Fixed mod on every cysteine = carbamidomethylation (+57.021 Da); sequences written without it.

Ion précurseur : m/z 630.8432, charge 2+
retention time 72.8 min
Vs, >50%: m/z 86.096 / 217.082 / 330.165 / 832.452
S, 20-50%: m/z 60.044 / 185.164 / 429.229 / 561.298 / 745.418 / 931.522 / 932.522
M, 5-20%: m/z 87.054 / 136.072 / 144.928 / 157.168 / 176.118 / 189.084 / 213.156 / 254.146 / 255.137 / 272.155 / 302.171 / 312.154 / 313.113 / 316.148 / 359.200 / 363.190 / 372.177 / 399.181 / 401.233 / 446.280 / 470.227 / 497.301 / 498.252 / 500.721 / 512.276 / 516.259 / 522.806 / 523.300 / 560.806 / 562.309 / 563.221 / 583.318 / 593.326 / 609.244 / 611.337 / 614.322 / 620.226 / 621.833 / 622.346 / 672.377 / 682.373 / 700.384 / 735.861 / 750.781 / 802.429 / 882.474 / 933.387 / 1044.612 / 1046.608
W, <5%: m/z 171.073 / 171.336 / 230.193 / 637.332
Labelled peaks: 561.30 is y5, 745.42 is y7 +LA, 832.45 is y8 +S, 931.52 is y9 +V, 1044.61 is y10 +I, 522.81 is y10^2, 217.08 is b2 +SE, 330.17 is b3 +I, 429.23 is b4 +V, 516.26 is b5 +S, 700.38 is b7 +LA, 614.32 is y6-H2O, 312.15 is b3-H2O, 498.25 is b5-H2O, 611.34 is b6-H2O, 682.37 is b7-H2O, 60.04 is a1, 189.08 is a2, 302.17 is a3, 621.83 is precursor-H2O^2, 316.15 is int(DSL), 86.10 is imm L/I, 932.52 is y9 isotope
Putative IDs: {"SEIVSLADSLAR": "secure"}
Formula: C53H93N15O20
Theoretical neutral mass: 1259.6721 Da
Intensity explained: 63%
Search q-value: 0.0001
Species: Haloferax mediterranei

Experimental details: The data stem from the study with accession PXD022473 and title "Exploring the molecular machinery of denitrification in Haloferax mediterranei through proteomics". Species of origin: Haloferax mediterranei ATCC 33500. Sample conditions: strain: R-4 (ATCC 33500); material: membrane fraction (detergent micelles); genotype: wild type; treatment: anaerobic with 50 mM nitrate (denitrifying); time: 6 days anaerobic incubation; medium: 20% salt water with 0.5% yeast extract; extract: Triton X-100 solubilised membrane proteins; method: reversed-phase peptide LC, positive ESI QTOF, Auto MS/MS. Peptides were generated by digestion with trypsin. Precursor fragmentation: CID.